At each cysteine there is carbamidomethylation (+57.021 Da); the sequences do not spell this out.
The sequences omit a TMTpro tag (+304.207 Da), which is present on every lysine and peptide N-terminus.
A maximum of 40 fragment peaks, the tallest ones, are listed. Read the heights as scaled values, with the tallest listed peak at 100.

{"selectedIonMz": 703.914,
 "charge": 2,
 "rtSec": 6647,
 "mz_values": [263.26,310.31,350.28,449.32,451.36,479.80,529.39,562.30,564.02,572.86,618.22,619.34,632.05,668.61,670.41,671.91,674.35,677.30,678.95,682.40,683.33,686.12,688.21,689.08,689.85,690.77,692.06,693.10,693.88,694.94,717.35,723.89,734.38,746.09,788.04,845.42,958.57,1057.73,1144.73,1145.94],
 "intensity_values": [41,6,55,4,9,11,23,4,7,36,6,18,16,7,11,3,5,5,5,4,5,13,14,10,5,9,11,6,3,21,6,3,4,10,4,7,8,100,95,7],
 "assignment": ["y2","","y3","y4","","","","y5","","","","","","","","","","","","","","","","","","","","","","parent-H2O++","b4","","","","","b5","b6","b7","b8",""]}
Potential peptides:
#1 AELVQLVSPF, confident, 99%
PTMs: only the fixed ones; Chemical formula: C60[13C]7H108N12[15N]2O18; Explained intensity: 55%; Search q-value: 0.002; Organism: Homo sapiens; Specificity: one end was not made by the enzyme

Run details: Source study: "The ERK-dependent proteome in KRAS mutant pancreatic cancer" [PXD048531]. The sample comes from Homo sapiens. The sample: material: cultured cells; health: pancreatic ductal adenocarcinoma (KRAS mutant); extract: total peptides (global proteome); multiplexed conditions: SCH772984 1 uM vs vehicle (DMSO), 1 h and 24 h; fraction: 16. For digestion, trypsin was used. Mass spectrometer Orbitrap Fusion Lumos, fragmentation CID. The fragment scans are low resolution (about ±0.5 m/z).